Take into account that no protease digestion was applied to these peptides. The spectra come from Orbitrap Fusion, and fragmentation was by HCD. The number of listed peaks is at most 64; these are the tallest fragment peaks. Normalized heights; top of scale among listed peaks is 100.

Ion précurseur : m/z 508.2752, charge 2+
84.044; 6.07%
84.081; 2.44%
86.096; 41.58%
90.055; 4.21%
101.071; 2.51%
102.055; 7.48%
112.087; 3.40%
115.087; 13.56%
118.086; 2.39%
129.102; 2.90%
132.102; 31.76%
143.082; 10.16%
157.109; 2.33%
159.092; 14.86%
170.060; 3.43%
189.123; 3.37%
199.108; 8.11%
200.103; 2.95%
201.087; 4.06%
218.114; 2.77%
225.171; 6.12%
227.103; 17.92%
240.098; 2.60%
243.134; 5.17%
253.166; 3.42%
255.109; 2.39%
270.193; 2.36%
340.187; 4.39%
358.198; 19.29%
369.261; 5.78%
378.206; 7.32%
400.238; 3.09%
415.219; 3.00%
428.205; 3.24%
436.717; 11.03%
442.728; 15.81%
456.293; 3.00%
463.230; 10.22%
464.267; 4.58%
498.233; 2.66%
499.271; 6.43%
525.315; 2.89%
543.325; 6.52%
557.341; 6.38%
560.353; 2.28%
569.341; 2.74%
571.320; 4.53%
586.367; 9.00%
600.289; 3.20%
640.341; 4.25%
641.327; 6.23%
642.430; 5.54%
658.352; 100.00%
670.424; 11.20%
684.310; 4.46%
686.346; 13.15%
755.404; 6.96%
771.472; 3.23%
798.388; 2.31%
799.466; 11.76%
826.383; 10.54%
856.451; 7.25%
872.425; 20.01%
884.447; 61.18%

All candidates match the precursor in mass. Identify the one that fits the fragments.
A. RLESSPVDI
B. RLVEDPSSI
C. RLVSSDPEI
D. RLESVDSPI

Option C. b and y ions that find a matching peak: 4 for A, 5 for B, 11 for C and 4 for D.

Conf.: 99%
Peak annotations: y1 at 132.102, y3 at 358.198, b2 at 270.193, b3 at 369.261, b4 at 456.293, b5 at 543.325, b6 at 658.352, b7 at 755.404, b7^2 at 378.206, b8 at 884.447, b8^2 at 442.728, y2-H2O at 243.134, y3-H2O at 340.187, b2-NH3 at 253.166, b5-H2O at 525.315, b6-H2O at 640.341, b6-NH3 at 641.327, a8 at 856.451, prec-H2O^2 at 499.271, int. PE-CO at 199.108, int. PE at 227.103, imm(E-H2O) at 84.044, imm(L/I) at 86.096, imm(E) at 102.055, imm(R-NH3) at 112.087